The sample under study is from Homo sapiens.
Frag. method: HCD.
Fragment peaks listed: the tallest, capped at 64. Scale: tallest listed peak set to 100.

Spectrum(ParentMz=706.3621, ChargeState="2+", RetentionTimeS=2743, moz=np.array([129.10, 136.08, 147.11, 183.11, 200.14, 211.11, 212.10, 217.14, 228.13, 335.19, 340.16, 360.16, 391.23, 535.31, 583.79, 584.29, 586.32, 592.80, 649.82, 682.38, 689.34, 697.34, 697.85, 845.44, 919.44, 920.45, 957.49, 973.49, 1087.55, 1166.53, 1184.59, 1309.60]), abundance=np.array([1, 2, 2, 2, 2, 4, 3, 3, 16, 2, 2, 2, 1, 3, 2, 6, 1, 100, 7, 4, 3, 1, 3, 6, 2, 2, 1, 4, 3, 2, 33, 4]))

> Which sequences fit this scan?
INPNQYFSLSTK
Chance of being right: 99%

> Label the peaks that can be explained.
{"y1-H2O": 129.10, "Imm-Y": 136.08, "y1": 147.11, "a2": 200.14, "b2-NH3": 211.11, "internal NP": 212.10, "b2": 228.13, "y3": 335.19, "internal PNQ": 340.16, "y5": 535.31, "y10-H2O 2+": 583.79, "y10-NH3 2+": 584.29, "y10 2+": 592.80, "y11 2+": 649.82, "y6": 682.38, "precursor-NH3 2+": 697.85, "y7": 845.44, "y8": 973.49, "y9": 1087.55, "y10": 1184.59}